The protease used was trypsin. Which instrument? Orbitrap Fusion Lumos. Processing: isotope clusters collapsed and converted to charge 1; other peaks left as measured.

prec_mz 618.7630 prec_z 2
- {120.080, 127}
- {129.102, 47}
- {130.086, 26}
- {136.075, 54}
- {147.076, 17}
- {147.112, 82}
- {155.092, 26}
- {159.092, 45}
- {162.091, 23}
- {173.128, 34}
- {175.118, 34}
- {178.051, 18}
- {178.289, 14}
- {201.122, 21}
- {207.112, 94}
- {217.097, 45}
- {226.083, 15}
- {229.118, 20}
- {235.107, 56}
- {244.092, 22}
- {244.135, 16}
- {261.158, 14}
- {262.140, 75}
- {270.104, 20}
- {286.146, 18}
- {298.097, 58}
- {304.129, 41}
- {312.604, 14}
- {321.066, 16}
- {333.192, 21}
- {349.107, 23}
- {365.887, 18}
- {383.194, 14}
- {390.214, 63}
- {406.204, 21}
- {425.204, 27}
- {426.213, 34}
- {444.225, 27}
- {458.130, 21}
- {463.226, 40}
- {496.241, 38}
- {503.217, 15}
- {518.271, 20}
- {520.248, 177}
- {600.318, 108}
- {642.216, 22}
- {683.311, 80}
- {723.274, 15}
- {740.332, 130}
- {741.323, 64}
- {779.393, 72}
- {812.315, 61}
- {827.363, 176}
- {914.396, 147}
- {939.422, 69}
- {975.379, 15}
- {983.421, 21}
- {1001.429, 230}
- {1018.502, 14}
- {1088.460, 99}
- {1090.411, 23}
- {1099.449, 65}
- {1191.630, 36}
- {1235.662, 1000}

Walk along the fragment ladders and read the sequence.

The precursor, m/z 618.7630 with charge state 2+, has neutral mass 1235.511 Da.

y-ion ladder, read starting at the C-terminus, from H2O plus a proton (19.018):
y1 147.112: +128.094 = K
y2 262.140: +115.028 = D
y3 425.204: +163.064 = Y
y4 496.241: +71.037 = A
y? 779.393: +283.152 = a gap that could be P + W
y? 939.422: +160.029 = C(+57.02)
y? 1099.449: +160.027 = C(+57.02)
Last y -> MH+ (whole peptide): 137.07 = H

Start at 1.007 (a proton) and follow the b series from the N-terminus:
b2 298.097: +297.090 = a gap that could be C(+57.02) + H
b3 458.130: +160.033 = C(+57.02)
b5 642.216: +184.086 = a gap that could be P + S
b7 812.315: +170.099 = a gap that could be A + V, or G + L/I
b8 975.379: +163.064 = Y
b9 1090.411: +115.032 = D
Going from the last b ion to the whole peptide (MH+ minus water): 128.10 = K

From b 642.216, y 496.241 and the neutral mass: 99.07 = V

The steps fix HC[+57.0215]C[+57.0215]<184.086>VAYDK, where a mass stands for residues that they leave open.

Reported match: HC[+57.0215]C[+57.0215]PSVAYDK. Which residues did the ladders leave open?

PS accounts for the 184.086 gap (calc. 184.085).
The peptide's calculated mass is 1235.506 Da.

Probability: 99%
Ion assignments:
129.102	y(1)-H2O
130.086	y(1)-NH3
136.075	imm. Y
147.112	y(1)
262.140	y(2)
270.104	a(2)
298.097	b(2)
312.604	b(5)-H2O^2
425.204	y(3)
458.130	b(3)
496.241	y(4)
642.216	b(5)
723.274	b(6)-H2O
779.393	y(7)
812.315	b(7)
939.422	y(8)
975.379	b(8)
1090.411	b(9)
1099.449	y(9)